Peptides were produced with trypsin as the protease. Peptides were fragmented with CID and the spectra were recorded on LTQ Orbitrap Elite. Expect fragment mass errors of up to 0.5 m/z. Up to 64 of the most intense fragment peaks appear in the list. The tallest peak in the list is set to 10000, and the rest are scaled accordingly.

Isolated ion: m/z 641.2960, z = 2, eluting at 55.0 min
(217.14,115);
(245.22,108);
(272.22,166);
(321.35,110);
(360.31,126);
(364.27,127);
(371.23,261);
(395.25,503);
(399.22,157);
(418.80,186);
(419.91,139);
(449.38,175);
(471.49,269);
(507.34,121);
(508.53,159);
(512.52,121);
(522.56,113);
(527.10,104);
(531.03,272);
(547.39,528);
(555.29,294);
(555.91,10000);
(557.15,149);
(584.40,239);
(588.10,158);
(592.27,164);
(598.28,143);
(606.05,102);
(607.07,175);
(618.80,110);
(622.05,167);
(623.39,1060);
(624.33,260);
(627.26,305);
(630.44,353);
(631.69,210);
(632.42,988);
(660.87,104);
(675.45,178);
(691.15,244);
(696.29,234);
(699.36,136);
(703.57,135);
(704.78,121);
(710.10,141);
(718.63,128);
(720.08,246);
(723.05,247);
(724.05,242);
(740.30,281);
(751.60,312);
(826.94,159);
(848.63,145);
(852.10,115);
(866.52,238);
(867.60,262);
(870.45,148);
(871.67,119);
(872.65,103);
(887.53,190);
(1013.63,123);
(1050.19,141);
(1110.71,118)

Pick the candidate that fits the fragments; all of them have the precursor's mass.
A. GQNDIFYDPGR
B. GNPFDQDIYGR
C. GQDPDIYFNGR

B
Matched b and y ions by option: 4 for A, 12 for B and 1 for C.

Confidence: near certain, 99%
Peak assignments:
y9++ 555.91
y5+ 623.39
precursor-H2O++ 632.42
y3+ 395.25
y6+ 751.60
y5+ iso1 624.33
y7+ 866.52